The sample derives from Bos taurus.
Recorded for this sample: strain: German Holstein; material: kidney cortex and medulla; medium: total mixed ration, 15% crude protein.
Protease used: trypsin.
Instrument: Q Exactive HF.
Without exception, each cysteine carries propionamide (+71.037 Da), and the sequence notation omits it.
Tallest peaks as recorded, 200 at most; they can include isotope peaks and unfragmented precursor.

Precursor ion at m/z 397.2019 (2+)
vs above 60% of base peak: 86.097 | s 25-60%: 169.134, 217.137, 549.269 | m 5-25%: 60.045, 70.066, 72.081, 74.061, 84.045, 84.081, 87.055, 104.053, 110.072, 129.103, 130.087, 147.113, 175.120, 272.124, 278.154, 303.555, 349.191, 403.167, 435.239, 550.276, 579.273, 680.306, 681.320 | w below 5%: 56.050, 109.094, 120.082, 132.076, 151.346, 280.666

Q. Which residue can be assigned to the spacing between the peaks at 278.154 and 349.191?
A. With a residue mass of 71.037, alanine (A) matches the gap of 71.037.

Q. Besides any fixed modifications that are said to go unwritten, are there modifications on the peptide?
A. Modifications to report: none.

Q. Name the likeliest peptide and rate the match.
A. LMAEAMK [secure]

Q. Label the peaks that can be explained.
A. immonium E-H2O = 84.05, immonium K-NH3 = 84.08, immonium L/I = 86.10, immonium M = 104.05, y1-H2O = 129.10, y1-NH3 = 130.09, y1 = 147.11, a2 = 217.14, AEA internal = 272.12, y2 = 278.15, y3 = 349.19, MAEA internal = 403.17, y5 = 549.27, y5 13C = 550.28, y6 = 680.31